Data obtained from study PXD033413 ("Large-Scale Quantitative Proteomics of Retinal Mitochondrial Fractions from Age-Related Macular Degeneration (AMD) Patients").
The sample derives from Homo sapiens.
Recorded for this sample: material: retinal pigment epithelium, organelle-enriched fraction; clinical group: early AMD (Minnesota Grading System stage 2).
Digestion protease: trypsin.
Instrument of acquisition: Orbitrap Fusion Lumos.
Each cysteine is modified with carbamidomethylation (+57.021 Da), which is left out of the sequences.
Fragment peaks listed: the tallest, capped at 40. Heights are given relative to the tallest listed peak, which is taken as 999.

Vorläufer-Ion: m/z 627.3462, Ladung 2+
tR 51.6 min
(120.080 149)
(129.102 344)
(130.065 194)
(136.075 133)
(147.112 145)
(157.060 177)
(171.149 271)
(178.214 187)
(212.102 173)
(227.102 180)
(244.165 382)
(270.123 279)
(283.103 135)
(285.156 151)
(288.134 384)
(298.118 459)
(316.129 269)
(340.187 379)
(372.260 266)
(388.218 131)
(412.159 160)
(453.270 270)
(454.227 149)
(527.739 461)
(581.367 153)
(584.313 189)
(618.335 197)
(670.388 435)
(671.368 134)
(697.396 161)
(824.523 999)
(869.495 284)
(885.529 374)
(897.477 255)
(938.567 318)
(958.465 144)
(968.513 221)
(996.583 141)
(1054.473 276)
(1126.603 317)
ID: EWNPELIKPK (prob. 99%)
PTMs: none; Chemical formula: C59H92N14O16; Precursor error: -3.0 ppm; Bonds covered: 5 of 9; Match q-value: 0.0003
Annotated peaks:
y7	824.523
b2-H2O	298.118
a2	288.134
y2	244.165
internal PEL	340.187
y1-H2O	129.102
y8	938.567
internal PELI	453.270
b2	316.129
y3	372.260
b3-H2O	412.159
internal PELIK	581.367
internal NPEL	454.227
y1	147.112